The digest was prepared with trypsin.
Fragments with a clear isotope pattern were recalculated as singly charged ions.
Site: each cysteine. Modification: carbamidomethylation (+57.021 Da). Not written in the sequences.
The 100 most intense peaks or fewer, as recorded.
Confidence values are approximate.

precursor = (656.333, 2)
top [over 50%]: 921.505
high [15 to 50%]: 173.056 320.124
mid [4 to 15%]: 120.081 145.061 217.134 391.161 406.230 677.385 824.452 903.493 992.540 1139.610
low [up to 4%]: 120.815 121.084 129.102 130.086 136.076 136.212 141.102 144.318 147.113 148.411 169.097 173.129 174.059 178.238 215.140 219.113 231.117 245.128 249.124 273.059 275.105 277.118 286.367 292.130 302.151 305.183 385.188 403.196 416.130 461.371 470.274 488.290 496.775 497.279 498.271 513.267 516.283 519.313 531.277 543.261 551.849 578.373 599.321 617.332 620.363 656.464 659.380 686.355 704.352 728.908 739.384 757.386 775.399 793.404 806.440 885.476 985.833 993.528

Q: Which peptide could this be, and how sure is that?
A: [Carbamyl]-EFAPFGTITSAK (90%)

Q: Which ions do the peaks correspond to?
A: [(120.081, "Imm-F"), (121.084, "Imm-F iso1"), (129.102, "y1-H2O"), (130.086, "y1-NH3"), (141.102, "internal-AP-CO"), (145.061, "a1"), (147.113, "y1"), (169.097, "internal-AP"), (173.056, "b1"), (174.059, "b1 iso1"), (215.140, "internal-TI"), (217.134, "internal-PF-CO"), (219.113, "internal-FA"), (245.128, "internal-PF"), (292.130, "a2"), (302.151, "internal-PFG"), (305.183, "y3"), (320.124, "b2"), (391.161, "b3"), (403.196, "internal-PFGT"), (406.230, "y4"), (496.775, "y10^2"), (497.279, "y10^2 iso1"), (516.283, "internal-PFGTI"), (519.313, "y5"), (617.332, "internal-PFGTIT"), (620.363, "y6"), (677.385, "y7"), (806.440, "y8-H2O"), (824.452, "y8"), (903.493, "y9-H2O"), (921.505, "y9"), (992.540, "y10"), (1139.610, "y11")]